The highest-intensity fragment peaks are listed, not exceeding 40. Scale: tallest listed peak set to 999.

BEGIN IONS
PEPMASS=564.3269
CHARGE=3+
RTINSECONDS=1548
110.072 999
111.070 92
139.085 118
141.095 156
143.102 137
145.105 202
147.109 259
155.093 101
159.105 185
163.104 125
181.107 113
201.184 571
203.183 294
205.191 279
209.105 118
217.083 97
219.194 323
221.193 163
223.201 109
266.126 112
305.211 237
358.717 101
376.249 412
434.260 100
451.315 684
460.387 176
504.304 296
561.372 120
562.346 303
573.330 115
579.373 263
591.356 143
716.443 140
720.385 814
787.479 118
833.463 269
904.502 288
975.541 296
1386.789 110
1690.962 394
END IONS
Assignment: [iTRAQ8plex]-AQSELAAHQK[iTRAQ8plex] - high, 99%
Modified residues: an iTRAQ 8-plex tag on the N-terminus and an iTRAQ 8-plex tag on K10
Calculated monoisotopic mass: 1689.9623 Da
Backbone bonds with an ion: 8 of 9
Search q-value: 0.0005
Protein's organism: Homo sapiens
Neutral mass: 1689.959 Da
Marked peaks:
- 110.072: imm. H
- 217.083: SE internal
- 266.126: HQ internal
- 305.211: cleaved tag
- 358.717: y3++
- 376.249: b1
- 451.315: y1
- 504.304: b2
- 562.346: y2-NH3
- 573.330: b3-H2O
- 579.373: y2
- 716.443: y3
- 720.385: b4
- 787.479: y4
- 833.463: b5
- 904.502: b6
- 975.541: b7
- 1690.962: p

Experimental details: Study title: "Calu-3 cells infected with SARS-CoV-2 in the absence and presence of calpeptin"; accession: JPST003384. Source organism: Homo sapiens. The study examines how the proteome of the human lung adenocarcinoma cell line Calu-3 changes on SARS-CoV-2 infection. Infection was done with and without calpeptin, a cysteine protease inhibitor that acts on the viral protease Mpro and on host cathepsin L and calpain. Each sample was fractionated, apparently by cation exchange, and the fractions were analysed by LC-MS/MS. Sample conditions: strain: Calu-3; material: cells. The peptides come from proteins digested with trypsin. MS used: TripleTOF 5600.